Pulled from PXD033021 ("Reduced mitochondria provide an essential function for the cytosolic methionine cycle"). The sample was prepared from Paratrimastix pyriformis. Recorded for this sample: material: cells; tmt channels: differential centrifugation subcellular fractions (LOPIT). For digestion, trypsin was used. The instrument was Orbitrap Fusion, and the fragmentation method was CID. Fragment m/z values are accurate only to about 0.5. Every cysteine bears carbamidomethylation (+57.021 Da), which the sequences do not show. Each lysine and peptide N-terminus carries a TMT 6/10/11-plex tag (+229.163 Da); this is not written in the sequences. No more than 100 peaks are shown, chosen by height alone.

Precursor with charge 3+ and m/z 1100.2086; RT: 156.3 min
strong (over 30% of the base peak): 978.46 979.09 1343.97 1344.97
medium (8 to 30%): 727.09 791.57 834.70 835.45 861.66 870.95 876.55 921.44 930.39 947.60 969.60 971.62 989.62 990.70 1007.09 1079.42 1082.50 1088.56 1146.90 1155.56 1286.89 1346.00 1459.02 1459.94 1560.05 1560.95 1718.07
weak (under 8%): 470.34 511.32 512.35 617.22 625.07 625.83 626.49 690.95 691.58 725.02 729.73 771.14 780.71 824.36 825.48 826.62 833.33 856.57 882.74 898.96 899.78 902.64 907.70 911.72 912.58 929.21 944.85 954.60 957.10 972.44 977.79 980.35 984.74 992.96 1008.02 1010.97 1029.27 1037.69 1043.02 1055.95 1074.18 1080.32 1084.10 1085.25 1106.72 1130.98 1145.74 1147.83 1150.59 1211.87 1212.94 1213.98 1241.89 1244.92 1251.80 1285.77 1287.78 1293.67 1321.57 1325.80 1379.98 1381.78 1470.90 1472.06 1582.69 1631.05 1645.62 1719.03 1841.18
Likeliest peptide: ERYPWCEMAESATN(+0.98)GPTVLFLQELAR (probable)
Modifications: deamidation on N14
Molecular formula: C143[13C]4H225N36[15N]O45S2
Calculated monoisotopic mass: 3297.6001 Da
Precursor mass error: +1.2 ppm
Share of listed intensity explained: 50%
Protein match: Beta-alanine synthase (PAPYR_7641, A0ABQ8UCJ0)
Ions assigned:
  978.46 b14^2
  1343.97 y12
  1344.97 y12 isotope
  791.57 b10^2
  1146.90 b18-H2O^2
  969.60 b14-H2O^2
  1088.56 y9
  989.62 y8
  1459.02 y13
  1560.05 y14
  1459.94 y13 isotope
  876.55 y7
  1286.89 y11
  990.70 y8 isotope
  727.09 b9^2
  1718.07 y16
  1007.09 b15^2
  1560.95 y14 isotope
  1155.56 b18^2
  971.62 y8-H2O
  1285.77 b20^2
  1287.78 y11 isotope
  780.71 y14^2
  1719.03 y16 isotope
  1381.78 b8
  1631.05 y15
  972.44 y8-H2O isotope